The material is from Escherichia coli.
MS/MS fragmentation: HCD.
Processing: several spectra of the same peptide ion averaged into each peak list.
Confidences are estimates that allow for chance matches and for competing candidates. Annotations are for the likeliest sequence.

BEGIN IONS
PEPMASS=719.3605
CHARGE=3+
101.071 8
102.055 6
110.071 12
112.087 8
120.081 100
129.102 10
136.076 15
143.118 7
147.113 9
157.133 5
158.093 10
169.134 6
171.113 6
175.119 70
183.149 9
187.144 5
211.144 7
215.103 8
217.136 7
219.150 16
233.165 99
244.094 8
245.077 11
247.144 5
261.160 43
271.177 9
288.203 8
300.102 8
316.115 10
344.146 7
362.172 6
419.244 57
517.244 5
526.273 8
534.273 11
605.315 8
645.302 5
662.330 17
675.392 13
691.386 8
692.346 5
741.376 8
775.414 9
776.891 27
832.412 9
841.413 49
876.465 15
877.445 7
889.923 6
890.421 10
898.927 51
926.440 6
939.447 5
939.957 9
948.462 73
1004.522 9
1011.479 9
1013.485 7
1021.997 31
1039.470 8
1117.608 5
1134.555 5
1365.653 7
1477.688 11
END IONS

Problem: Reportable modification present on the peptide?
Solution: Yes, the peptide carries a sodium ion in place of a proton on E9.

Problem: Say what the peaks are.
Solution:
175.119 → y(1)
288.203 → y(2)
419.244 → y(3)
534.273 → y(4)
662.330 → y(5)
775.414 → y(6)
876.465 → y(7)
1004.522 → y(8)
1117.608 → y(9)
741.376 → y(12)²⁺
776.891 → y(13)²⁺
841.413 → y(14)²⁺
898.927 → y(15)²⁺
948.462 → y(16)²⁺
1021.997 → y(17)²⁺
261.160 → b(2)
1039.470 → b(9)
158.093 → y(1)-NH3
271.177 → y(2)-NH3
517.244 → y(4)-NH3
645.302 → y(5)-NH3
1365.653 → y(11)-NH3
832.412 → y(14)-H2O²⁺
889.923 → y(15)-H2O²⁺
890.421 → y(15)-NH3²⁺
939.957 → y(16)-NH3²⁺
1013.485 → y(17)-NH3²⁺
1134.555 → b(10)-H2O
233.165 → a(2)
1011.479 → a(9)
143.118 → internal AV-CO
171.113 → internal AV
215.103 → internal VD
219.150 → internal FV-CO
244.094 → internal QD
245.077 → internal DE
247.144 → internal FV
316.115 → internal DEA
344.146 → internal VDE
362.172 → internal FVD
101.071 → imm Q
102.055 → imm E
112.087 → imm R-NH3
120.081 → imm F

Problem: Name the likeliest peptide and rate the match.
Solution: IFVDEAVNELQTIQDMLR with a sodium ion in place of a proton (+21.982 Da); the site is not settled
Estimated confidence: high

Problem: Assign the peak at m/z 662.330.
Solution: The ion observed at m/z 662.330 is y(5). It represents the last 5 residues (QDMLR), charge 1+.

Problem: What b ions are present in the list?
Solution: b2 and b9.